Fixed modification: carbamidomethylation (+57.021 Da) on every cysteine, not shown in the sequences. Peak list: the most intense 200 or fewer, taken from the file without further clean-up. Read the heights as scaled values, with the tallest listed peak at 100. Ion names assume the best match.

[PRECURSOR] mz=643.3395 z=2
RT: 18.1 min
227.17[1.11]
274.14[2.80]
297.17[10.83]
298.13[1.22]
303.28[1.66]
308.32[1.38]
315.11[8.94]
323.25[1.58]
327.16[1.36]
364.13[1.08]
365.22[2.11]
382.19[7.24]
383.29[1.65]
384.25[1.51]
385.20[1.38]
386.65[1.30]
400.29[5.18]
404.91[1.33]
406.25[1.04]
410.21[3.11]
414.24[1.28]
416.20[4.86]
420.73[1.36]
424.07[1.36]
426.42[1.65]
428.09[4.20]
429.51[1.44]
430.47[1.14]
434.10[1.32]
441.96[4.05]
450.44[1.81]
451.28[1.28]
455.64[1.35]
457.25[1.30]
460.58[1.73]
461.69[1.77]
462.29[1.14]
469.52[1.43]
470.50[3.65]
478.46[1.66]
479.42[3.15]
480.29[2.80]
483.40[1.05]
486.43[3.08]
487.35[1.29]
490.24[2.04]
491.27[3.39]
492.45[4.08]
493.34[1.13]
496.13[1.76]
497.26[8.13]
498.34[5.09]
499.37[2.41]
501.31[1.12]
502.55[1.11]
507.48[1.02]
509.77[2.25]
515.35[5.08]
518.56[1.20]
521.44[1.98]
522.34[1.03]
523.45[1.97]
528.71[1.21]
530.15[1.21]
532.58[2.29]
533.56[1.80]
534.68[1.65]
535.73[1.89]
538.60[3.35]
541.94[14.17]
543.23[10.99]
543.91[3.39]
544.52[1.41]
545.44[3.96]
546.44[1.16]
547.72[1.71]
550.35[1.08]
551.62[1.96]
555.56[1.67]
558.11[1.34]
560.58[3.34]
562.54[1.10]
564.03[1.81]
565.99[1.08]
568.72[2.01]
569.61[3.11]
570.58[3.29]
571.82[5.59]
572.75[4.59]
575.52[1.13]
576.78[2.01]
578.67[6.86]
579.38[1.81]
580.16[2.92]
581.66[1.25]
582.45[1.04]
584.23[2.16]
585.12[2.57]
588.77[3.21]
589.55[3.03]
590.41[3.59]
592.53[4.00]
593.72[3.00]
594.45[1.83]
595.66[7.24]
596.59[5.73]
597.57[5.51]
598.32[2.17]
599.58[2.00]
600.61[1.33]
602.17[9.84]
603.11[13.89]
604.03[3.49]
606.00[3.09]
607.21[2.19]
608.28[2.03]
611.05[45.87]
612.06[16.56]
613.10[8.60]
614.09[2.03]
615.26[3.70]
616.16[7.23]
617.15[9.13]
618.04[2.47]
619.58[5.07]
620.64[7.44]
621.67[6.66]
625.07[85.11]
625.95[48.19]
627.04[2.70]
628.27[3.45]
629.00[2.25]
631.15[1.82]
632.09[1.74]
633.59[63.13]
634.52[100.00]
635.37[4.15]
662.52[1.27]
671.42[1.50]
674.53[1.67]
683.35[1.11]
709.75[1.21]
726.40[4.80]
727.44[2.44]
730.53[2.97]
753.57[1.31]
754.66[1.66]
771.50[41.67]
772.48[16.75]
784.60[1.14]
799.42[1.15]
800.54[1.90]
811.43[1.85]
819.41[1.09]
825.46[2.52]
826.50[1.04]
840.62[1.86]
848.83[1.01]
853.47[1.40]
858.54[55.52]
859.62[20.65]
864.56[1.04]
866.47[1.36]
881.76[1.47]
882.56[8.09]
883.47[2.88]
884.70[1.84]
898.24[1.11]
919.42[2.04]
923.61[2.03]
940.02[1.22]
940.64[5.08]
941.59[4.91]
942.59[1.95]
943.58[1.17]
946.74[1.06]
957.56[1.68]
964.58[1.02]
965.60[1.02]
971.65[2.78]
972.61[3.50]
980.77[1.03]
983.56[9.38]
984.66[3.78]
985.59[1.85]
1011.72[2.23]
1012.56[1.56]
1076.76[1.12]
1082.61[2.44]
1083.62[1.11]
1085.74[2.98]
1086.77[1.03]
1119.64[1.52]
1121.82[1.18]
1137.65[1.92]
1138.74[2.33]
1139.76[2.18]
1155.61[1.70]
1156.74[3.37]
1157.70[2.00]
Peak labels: y4 545.44 | y6 771.50 | y7 858.54 | y8 971.65 | y9 1085.74 | y9 2+ 543.23 | y10 1156.74 | b3 315.11 | b5 515.35 | b9 983.56 | y10-H2O 1138.74 | b3-H2O 297.17 | b4-H2O 410.21 | b5-H2O 497.26 | a4 400.29 | prec-H2O 2+ 634.52 | y4 M+1 546.44 | y6 M+1 772.48 | y7 M+1 859.62 | b9 M+1 984.66 | y9 M+1 1086.77 | y10 M+1 1157.70
Match: EANISPEEIRK
Estimated confidence: 99%
PTMs: none
Error: -2.3 ppm
Matched intensity: 31%
Backbone bonds with an ion: 7 of 10
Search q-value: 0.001
Taxon: Bacillus subtilis
Order not shown by the fragments: P6-E7, E8-I9, R10-K11

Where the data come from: The sample comes from Bacillus subtilis subsp. subtilis str. 168. The sample: strain: 168 trp+; material: cells (intracellular proteins); extract: Lys-C digest; method: LTQ Orbitrap Elite, CID. The data were collected using CID fragmentation. The fragment scans are low resolution (about ±0.5 m/z).